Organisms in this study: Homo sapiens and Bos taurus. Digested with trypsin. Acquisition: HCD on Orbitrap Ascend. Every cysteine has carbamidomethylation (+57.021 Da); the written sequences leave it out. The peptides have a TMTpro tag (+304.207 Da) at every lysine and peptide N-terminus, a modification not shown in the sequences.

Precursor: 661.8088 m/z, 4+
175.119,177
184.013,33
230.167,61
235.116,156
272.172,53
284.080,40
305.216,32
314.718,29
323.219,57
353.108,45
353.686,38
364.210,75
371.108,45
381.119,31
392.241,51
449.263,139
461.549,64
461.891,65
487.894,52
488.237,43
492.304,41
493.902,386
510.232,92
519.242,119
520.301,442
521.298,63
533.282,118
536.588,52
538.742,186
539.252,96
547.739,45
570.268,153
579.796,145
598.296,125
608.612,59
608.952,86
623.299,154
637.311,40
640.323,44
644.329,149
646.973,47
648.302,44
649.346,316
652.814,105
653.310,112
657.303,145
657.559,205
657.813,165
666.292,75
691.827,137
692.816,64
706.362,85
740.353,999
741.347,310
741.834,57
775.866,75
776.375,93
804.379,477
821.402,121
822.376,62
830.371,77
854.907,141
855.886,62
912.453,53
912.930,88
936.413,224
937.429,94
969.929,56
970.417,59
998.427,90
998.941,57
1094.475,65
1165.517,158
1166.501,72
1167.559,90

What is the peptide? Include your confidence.
SGAEGDDTGAPHSPQERDQMVR (confident)

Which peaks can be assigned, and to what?
175.12 y1
235.12 int(PH)
392.24 b1
449.26 b2
461.55 y11+++
492.30 a3
493.90 y12+++
520.30 b3
533.28 y4
536.59 y14+++
570.27 y15+++
579.80 y9++
608.61 y16+++
608.95 y16+++ isotope
623.30 y10++
648.30 y5
649.35 b4
657.30 precursor-H2O++++
657.56 precursor-NH3++++
657.81 precursor-NH3++++ isotope
691.83 y11++
706.36 b5
740.35 y12++
775.87 y13++
804.38 y14++
821.40 b6
854.91 y15++
936.41 b7
969.93 y17++
998.43 y18++
998.94 b17++
1094.48 b9
1165.52 b10

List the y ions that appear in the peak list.
y1, y4, y5, y9, y10, y11, y12, y13, y14, y15, y16, y17 and y18.

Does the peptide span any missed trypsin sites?
1 missed: after R17.